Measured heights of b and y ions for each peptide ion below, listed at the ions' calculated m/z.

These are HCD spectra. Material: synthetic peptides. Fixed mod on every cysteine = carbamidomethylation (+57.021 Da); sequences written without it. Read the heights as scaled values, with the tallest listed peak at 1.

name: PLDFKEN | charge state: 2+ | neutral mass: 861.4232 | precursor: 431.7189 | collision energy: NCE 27
Product m/z;Relative intensity;Annotation
133.061;0.810;y1
211.144;0.420;b2
262.103;0.060;y2
326.171;0.260;b3
365.692;0.150;b6++
390.198;0.300;y3
473.239;0.100;b4
537.267;0.340;y4
652.294;1.000;y5
765.378;0.590;y6
$$$$

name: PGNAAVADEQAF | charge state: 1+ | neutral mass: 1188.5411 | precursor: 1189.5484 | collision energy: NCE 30
Product m/z;Relative intensity;Annotation
269.124;0.380;b3
340.162;0.520;b4
411.199;1.000;b5
510.267;0.590;b6
581.304;0.300;b7
696.331;0.490;b8
825.374;0.170;b9
953.432;0.220;b10
$$$$

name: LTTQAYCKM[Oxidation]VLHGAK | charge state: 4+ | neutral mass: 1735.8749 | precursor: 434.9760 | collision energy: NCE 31
Product m/z;Relative intensity;Annotation
147.113;0.210;y1
206.619;0.060;y4++
215.139;0.270;b2
218.150;0.060;y2
263.161;0.010;y5++
275.171;0.440;y3
386.213;0.020;y7++
408.207;0.020;y10+++
412.230;0.400;y4
431.886;0.020;y11+++
450.260;0.090;y8++
474.572;0.050;y12+++
508.255;0.100;y13+++
525.314;0.260;y5
530.276;0.490;y9++
530.930;0.030;b14+++
541.938;0.030;y14+++
611.807;0.370;y10++
624.383;0.250;y6
647.326;1.000;y11++
711.355;0.270;y12++
761.879;0.110;y13++
771.418;0.220;y7
899.513;0.120;y8
1059.544;0.080;y9
1222.607;0.020;y10
$$$$

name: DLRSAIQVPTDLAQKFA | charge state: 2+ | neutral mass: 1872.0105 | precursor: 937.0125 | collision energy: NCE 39
Product m/z;Relative intensity;Annotation
229.118;0.200;b2
237.123;0.100;y2
365.218;0.320;y3
385.219;0.120;b3
442.253;0.030;b8++
472.251;0.060;b4
493.277;0.040;y4
543.289;0.170;b5
656.373;0.280;b6
784.431;0.800;b7
883.500;1.000;b8
892.489;0.050;b16++
990.525;0.040;y9
1081.600;0.160;b10
1196.627;0.770;b11
1309.711;0.070;b12
1380.748;0.080;b13
1508.807;0.030;b14
$$$$

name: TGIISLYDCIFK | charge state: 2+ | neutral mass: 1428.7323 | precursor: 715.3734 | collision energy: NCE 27
Product m/z;Relative intensity;Annotation
147.113;0.070;y1
159.076;0.050;b2
272.160;0.650;b3
294.181;0.130;y2
385.245;0.090;b4
407.265;0.020;y3
472.277;0.080;b5
479.739;0.010;y7++
579.797;0.060;y9++
585.361;0.040;b6
682.323;0.150;y5
845.386;0.440;y6
958.470;0.270;y7
1045.502;1.000;y8
1158.586;0.500;y9
$$$$

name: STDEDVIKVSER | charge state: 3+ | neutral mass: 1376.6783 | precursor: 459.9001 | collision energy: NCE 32
Product m/z;Relative intensity;Annotation
175.119;0.200;y1
189.087;0.290;b2
304.114;0.020;b3
304.162;0.040;y2
309.682;0.110;y5++
366.224;0.100;y6++
391.194;0.410;y3
415.758;0.130;y7++
473.272;0.290;y8++
490.262;0.650;y4
537.793;0.300;y9++
595.307;1.000;y10++
618.357;0.930;y5
645.830;0.240;y11++
731.441;0.650;y6
830.509;0.150;y7
945.536;0.190;y8
1074.579;0.020;y9
$$$$

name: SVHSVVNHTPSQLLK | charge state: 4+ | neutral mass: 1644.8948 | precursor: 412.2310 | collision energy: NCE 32
Product m/z;Relative intensity;Annotation
147.113;1.000;y1
187.108;0.120;b2
187.144;0.070;y3++
260.197;0.730;y2
321.167;0.120;b9+++
324.167;0.660;b3
343.216;0.140;y6++
373.281;0.470;y3
411.199;0.320;b4
430.722;0.470;b8++
481.246;0.570;b9++
501.340;0.110;y4
510.267;0.260;b5
573.289;0.080;b11++
588.372;0.140;y5
609.336;0.120;b6
685.424;0.440;y6
723.378;0.270;b7
786.472;0.100;y7
961.485;0.090;b9
$$$$

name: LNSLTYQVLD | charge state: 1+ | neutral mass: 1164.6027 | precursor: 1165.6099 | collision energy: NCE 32
Product m/z;Relative intensity;Annotation
228.134;0.780;b2
247.129;0.130;y2
315.166;1.000;b3
428.250;0.130;b4
529.298;0.200;b5
692.361;0.160;b6
820.420;0.100;b7
919.488;0.070;b8
$$$$

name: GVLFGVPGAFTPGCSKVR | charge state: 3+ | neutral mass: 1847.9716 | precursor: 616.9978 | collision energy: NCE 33
Product m/z;Relative intensity;Annotation
157.097;0.110;b2
175.119;0.030;y1
270.181;0.170;b3
402.213;0.090;y7++
417.250;0.030;b4
452.737;0.030;y8++
489.314;0.020;y4
561.790;0.020;y10++
590.301;0.050;y11++
638.827;1.000;y12++
649.345;0.010;y5
688.361;0.030;y13++
706.366;0.040;y6
716.872;0.020;y14++
790.406;0.030;y15++
803.419;0.760;y7
904.467;0.230;y8
1051.535;0.130;y9
1122.572;0.040;y10
1179.594;0.070;y11
1276.647;0.150;y12
$$$$